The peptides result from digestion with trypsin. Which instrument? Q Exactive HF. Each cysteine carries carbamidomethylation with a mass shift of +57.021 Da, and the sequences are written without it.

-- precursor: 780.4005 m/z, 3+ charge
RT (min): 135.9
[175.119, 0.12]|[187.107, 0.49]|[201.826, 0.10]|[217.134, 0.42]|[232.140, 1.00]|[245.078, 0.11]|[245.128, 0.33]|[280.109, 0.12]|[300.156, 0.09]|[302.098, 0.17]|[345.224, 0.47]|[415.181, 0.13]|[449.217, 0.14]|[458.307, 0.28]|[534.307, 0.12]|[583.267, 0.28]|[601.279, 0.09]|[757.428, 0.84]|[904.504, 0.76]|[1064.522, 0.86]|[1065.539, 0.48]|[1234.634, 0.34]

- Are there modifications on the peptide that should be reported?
  No reportable modification.

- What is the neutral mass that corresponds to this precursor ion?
  The value is 2338.180 Da, the product of (m/z − 1.00728) and 3.

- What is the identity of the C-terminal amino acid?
  Arginine, R.

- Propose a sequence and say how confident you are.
  SVLDEGLPFFGICFGNQLLGR
Assignment confidence: 98%
Close rivals: none close

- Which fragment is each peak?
  175.119 → y1
232.140 → y2
345.224 → y3
458.307 → y4
757.428 → y7
904.504 → y8
1064.522 → y9
1234.634 → y11
187.107 → b2
601.279 → b6
583.267 → b6-18
217.134 → PF-28 internal
245.078 → DE internal
245.128 → PF internal
300.156 → EGL internal
302.098 → DEG internal
415.181 → LDEG internal
449.217 → PFFG internal